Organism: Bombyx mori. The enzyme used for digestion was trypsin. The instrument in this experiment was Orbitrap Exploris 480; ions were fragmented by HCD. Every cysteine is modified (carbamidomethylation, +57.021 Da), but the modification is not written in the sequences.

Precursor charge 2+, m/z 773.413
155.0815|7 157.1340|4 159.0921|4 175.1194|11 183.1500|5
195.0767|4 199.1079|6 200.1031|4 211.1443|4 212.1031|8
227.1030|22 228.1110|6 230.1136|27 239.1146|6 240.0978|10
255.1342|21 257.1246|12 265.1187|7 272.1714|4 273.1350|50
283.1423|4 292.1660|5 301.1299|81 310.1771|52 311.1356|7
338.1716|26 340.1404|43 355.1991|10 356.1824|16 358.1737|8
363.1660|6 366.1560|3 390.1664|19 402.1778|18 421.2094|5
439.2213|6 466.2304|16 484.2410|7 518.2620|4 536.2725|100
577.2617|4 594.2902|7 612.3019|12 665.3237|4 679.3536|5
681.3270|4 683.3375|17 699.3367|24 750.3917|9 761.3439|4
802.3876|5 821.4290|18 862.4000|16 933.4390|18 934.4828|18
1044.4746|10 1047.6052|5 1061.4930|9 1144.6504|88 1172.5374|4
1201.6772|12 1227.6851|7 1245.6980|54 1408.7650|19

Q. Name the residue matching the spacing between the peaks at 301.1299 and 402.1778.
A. The observed gap, 101.0479, agrees with the residue mass of threonine (T), 101.0477.

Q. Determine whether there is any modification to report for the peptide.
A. No, there is none to report.

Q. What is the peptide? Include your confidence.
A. HYTPLLAAFAQSAR
Probability: 99%

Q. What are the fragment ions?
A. 1144.6504 [y11+] | 301.1299 [b2+] | 1245.6980 [y12+] | 273.1350 [a2+] | 1408.7650 [y13+] | 402.1778 [b3+] | 821.4290 [y8+] | 175.1194 [y1+] | 750.3917 [y7+] | 358.1737 [int AQSA] | 1227.6851 [y12-H2O+] | 1047.6052 [y10+] | 679.3536 [y6+]

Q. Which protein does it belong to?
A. Eukaryotic initiation factor 5C (778502, A0FDQ2), residues 324 to 337.

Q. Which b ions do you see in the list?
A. b2 and b3.